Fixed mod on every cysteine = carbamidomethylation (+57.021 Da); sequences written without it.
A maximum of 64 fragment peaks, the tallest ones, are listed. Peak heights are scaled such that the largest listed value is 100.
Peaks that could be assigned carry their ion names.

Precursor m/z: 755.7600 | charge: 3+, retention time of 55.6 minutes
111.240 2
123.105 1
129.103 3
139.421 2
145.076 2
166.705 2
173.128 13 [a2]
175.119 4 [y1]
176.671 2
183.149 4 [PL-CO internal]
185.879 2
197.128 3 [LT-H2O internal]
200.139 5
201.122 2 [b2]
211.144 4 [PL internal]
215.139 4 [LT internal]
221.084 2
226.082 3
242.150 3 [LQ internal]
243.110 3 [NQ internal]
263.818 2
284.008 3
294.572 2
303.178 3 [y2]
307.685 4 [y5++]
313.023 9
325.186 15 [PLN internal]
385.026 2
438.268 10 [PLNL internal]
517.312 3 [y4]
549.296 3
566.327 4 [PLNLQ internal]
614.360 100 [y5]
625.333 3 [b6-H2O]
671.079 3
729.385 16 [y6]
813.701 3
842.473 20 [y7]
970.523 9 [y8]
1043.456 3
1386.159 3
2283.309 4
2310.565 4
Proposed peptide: TVNQSLLTPLNLQIDPTIQR isolated at M+1
Estimated probability: 90%
Modifications: none | Calculated monoisotopic mass: 2263.2536 Da | Backbone bonds with an ion: 8 of 19 | Source protein: Keratin, type II cytoskeletal 6A (KRT6A, P02538) | Organism: Homo sapiens | Stretches of unproven order: T1-V2, N3-L12, T17-I18

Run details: Organism of origin: Homo sapiens. Method used for fragmentation: HCD.